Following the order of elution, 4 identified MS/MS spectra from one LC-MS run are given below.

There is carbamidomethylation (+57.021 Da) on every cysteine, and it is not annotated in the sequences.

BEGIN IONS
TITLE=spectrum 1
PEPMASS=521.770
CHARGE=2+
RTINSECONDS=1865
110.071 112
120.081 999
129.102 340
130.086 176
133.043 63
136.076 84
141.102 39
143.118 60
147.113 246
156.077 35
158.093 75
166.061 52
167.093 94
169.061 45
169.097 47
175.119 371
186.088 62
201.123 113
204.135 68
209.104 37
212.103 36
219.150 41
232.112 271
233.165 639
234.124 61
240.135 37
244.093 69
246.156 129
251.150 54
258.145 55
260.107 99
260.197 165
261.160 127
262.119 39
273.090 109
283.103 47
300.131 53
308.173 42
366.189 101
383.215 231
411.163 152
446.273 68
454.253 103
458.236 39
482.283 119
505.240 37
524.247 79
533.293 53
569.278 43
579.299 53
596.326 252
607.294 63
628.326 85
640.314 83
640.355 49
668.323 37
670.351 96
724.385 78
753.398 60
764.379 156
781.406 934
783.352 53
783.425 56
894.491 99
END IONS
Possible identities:
1. FLGQNVHAR at M+1 (confidence 90%)
Calculated mass: 1040.5516 Da
Fragment annotation:
  120.081 imm. F
  781.406 y7
  233.165 a2
  175.119 y1
  596.326 y5
  383.215 y3
  764.379 y7-NH3
  246.156 y2
  261.160 b2
  482.283 y4
  110.071 imm. H
  366.189 y3-NH3
  894.491 y8
  724.385 y6
  158.093 y1-NH3
  186.088 internal GQ
  579.299 y5-NH3
  300.131 internal GQN
  308.173 internal VHA
  209.104 internal HA

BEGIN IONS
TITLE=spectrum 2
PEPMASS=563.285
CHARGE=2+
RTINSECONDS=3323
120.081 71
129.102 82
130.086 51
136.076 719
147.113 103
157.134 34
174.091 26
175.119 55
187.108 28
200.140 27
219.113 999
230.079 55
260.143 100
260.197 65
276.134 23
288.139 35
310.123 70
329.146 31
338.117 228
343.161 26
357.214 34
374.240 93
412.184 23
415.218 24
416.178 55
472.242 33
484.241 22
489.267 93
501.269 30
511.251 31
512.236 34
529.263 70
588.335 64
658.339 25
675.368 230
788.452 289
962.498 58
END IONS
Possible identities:
1. (carb)-YMLSVDNLK (confidence 99%)
Calculated mass: 1124.5536 Da
Fragment annotation:
  136.076 imm. Y
  788.452 y7
  675.368 y6
  338.117 b2
  147.113 y1
  374.240 y3
  489.267 y4
  129.102 y1-H2O
  310.123 a2
  260.197 y2
  588.335 y5
  230.079 internal DN
  416.178 internal SVDN
  130.086 y1-NH3
  357.214 y3-NH3
  472.242 y4-NH3
  329.146 internal VDN
  187.108 internal SV
  343.161 internal DNL
  658.339 y6-NH3
  415.218 internal LSVD

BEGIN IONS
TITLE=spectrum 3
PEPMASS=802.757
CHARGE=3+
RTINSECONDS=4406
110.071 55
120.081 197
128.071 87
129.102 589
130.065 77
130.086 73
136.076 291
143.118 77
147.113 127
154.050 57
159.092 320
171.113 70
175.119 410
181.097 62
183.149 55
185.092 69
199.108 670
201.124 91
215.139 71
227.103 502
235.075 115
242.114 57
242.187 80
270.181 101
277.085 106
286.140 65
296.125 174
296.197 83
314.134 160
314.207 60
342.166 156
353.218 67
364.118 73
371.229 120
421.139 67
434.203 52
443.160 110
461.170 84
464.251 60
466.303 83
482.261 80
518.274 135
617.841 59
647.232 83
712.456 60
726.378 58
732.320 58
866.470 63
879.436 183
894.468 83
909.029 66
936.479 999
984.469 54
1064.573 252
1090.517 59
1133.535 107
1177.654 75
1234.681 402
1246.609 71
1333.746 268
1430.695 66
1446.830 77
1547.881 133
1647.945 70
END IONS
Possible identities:
1. (ac)-EASMEGIVTIVGLKPETTYAVR (confidence 99%)
Calculated mass: 2405.2512 Da
Fragment annotation:
  936.479 y8
  175.119 y1
  1234.681 y11
  136.076 imm. Y
  1333.746 y12
  1064.573 y9
  1547.881 y14
  371.229 internal GIVT
  443.160 b4-H2O
  270.181 internal GIV
  461.170 b4
  647.232 b6
  296.197 internal IVT-H2O
  1446.830 y13
  1177.654 y10
  909.029 y17++
  314.207 internal IVT
  617.841 y11++

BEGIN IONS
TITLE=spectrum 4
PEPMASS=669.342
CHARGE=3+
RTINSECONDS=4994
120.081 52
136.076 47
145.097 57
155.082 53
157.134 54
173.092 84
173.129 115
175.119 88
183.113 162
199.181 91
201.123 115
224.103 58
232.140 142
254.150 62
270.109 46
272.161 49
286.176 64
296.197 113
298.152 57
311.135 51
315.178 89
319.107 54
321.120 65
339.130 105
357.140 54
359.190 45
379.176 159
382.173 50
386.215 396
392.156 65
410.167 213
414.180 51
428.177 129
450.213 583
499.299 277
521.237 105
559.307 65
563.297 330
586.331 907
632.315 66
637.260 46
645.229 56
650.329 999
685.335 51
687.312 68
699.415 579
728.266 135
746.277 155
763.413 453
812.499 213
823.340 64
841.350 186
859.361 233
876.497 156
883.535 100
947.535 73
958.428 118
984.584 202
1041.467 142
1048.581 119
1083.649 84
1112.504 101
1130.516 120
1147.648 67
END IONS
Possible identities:
1. DGPSAGCTIVTALLSLAM(ox)GR (confidence 99%)
Calculated mass: 2004.9972 Da
Fragment annotation:
  650.329 y6
  586.331 y6-CH4SO
  450.213 y4
  699.415 y7-CH4SO
  763.413 y7
  386.215 y4-CH4SO
  563.297 y5
  499.299 y5-CH4SO
  859.361 b9
  410.167 b5-H2O
  812.499 y8-CH4SO
  984.584 y10-CH4SO
  841.350 b9-H2O
  183.113 internal VT-H2O
  379.176 y3
  876.497 y8
  746.277 b8
  232.140 y2
  1041.467 b11-H2O
  728.266 b8-H2O
  428.177 b5
  1130.516 b12
  1048.581 y10
  958.428 b10
  201.123 internal VT
  173.129 internal VT-CO
  339.130 b4-H2O
  1112.504 b12-H2O
  883.535 y9-CH4SO
  315.178 y3-CH4SO
  175.119 y1
  173.092 internal TA
  1083.649 y11-CH4SO
  947.535 y9
  1147.648 y11
  632.315 y6-H2O
  286.176 internal TAL
  254.150 internal VTA-H2O
  145.097 internal TA-CO
  645.229 b7
  319.107 internal GCT
  357.140 b4
  155.082 internal GP
  272.161 internal VTA
  270.109 b3

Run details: The sample is from Homo sapiens. Sample conditions: clinical group: histologically normal; time: adult; material: frontal cortex; extract: SDS-PAGE gel protein fractionation; method: gel fractionation, LTQ Orbitrap Elite; fraction: 08. The protein sample was treated with trypsin for digestion. The spectra were recorded with HCD fragmentation.